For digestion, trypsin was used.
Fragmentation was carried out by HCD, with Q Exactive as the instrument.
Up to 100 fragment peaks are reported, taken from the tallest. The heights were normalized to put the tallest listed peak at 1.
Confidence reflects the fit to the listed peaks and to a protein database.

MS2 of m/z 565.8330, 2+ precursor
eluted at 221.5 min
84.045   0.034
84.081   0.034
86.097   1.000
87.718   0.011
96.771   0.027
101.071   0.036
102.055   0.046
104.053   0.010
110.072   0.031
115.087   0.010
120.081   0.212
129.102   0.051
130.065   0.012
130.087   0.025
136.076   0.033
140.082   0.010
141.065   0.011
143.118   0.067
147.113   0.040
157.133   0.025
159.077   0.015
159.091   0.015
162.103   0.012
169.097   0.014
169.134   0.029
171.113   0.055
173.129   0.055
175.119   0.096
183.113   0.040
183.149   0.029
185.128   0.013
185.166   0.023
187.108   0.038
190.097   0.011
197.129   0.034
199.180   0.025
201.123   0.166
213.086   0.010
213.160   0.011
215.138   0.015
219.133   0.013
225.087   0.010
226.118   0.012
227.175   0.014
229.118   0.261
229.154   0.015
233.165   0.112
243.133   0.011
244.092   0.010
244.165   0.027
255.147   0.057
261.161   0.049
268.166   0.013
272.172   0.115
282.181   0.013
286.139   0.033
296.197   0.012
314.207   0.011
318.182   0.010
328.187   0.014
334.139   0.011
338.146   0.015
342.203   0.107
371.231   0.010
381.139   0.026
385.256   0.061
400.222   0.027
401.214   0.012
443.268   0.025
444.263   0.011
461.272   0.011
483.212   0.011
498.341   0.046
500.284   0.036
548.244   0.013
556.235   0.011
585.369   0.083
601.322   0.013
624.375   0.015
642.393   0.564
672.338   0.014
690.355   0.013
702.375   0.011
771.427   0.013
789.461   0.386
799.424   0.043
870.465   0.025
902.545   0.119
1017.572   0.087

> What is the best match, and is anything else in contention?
{"LDLFGSLLPR": "99%"}

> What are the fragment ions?
imm(L/I) = 86.10; imm(F) = 120.08; y(1) = 175.12; int. LL-CO = 199.18; a(2) = 201.12; int. LL = 227.18; b(2) = 229.12; int. LF-CO = 233.17; y(2)-NH3 = 255.15; int. LF = 261.16; y(2) = 272.17; a(3) = 314.21; int. LFG = 318.18; b(3) = 342.20; int. GSLL = 371.23; y(3) = 385.26; y(4) = 498.34; y(9)-H2O(2+) = 500.28; y(5) = 585.37; y(6) = 642.39; y(7) = 789.46; y(8) = 902.55; y(9) = 1017.57

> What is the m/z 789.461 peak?
For m/z 789.461, the assignment is y(7): the last 7 residues (FGSLLPR), charge 1+.

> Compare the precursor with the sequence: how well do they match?
Referenced to the computed m/z of 565.8320, the error is +1.7 ppm.